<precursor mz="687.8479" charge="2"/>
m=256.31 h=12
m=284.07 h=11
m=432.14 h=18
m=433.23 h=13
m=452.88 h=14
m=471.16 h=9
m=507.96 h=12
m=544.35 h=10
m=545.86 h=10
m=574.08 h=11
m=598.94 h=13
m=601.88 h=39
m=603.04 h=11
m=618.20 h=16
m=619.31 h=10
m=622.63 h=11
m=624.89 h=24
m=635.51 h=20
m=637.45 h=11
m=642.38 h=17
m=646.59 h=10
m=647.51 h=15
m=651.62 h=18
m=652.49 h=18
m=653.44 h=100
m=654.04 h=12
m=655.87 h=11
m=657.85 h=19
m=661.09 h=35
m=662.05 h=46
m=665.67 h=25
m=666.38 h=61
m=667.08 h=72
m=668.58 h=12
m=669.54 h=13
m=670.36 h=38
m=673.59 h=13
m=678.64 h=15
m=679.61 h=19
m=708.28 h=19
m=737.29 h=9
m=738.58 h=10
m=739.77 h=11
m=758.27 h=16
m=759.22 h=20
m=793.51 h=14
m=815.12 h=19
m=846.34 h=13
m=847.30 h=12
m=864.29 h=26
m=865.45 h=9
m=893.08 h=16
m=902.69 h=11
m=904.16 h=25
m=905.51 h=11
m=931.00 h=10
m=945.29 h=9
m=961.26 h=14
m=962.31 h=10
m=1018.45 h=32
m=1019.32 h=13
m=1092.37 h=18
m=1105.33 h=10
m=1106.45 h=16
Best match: (cam)-DPSGGPVSLDFVK
Confidence: 0.80
Not ruled out: D(cam)PSGGPVSLDFVK [0.10]
The peaks do not settle the modification site.
Precursor neutral mass: 1373.681 Da
Fragment matches, taking the likeliest candidate:
452.88 → y8++ or b5-H2O+
471.16 → b5+
507.96 → y4+
601.88 → y12++
667.08 → b7+
678.64 → precursor-H2O++
708.28 → y6+
961.26 → y9+
962.31 → y9+ iso1
1018.45 → y10+
1019.32 → y10+ iso1
1105.33 → y11+

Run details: Experimental condition: material: liver. The proteins underwent trypsin digestion. Fragmentation = CID. Fragments were measured at unit resolution, so match them within 0.5 m/z.